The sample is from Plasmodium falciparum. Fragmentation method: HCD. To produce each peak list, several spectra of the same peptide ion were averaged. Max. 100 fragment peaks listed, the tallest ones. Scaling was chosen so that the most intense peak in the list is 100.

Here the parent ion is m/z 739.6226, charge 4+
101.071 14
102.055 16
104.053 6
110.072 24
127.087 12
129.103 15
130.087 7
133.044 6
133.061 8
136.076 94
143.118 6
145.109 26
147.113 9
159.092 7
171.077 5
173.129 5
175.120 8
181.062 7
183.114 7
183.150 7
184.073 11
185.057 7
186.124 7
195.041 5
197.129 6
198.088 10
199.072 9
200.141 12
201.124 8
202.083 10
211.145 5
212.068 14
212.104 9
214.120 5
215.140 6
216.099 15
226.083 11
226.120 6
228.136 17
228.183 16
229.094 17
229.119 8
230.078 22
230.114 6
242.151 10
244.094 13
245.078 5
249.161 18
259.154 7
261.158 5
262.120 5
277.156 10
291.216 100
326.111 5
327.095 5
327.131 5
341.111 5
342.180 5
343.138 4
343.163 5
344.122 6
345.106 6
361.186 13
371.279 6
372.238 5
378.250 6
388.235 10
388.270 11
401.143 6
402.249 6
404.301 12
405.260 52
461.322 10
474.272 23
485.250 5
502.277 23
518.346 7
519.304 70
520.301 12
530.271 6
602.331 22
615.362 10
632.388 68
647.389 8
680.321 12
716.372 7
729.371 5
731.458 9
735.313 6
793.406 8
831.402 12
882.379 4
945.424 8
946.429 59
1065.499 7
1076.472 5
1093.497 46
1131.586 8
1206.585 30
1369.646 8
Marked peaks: 291.216 y1 | 405.260 y2 | 519.304 y3 | 632.388 y4 | 731.458 y5 | 361.186 b2 | 474.272 b3 | 602.331 b4 | 716.372 b5 | 831.402 b6 | 946.429 b7 | 1093.497 b8 | 1206.585 b9 | 1369.646 b10 | 388.235 y2-NH3 | 502.277 y3-NH3 | 615.362 y4-NH3 | 1076.472 b8-NH3 | 1065.499 a8 | 186.124 internal NV-CO | 198.088 internal QS-H2O | 200.141 internal IN-CO | 202.083 internal ND-CO | 214.120 internal NV | 216.099 internal QS | 228.136 internal IN | 229.094 internal NN | 230.078 internal ND | 242.151 internal LQ | 249.161 internal LY-CO | 261.158 internal FL | 277.156 internal LY | 342.180 internal INN | 345.106 internal NDD | 101.071 imm. Q | 102.055 imm. E | 136.076 imm. Y | 145.109 cleaved tag | 520.301 y3 13C
Likeliest peptide: (+144.10)-SELQNDDFLYIQSQNGNNVINNK(+144.10), high, 99%
Elemental formula: C121[13C]6H199N35[15N]2O44
Calculated monoisotopic mass: 2954.4614 Da
Bond coverage: 14 of 22
Residues whose order the peaks leave open: S1-E2, I11-N18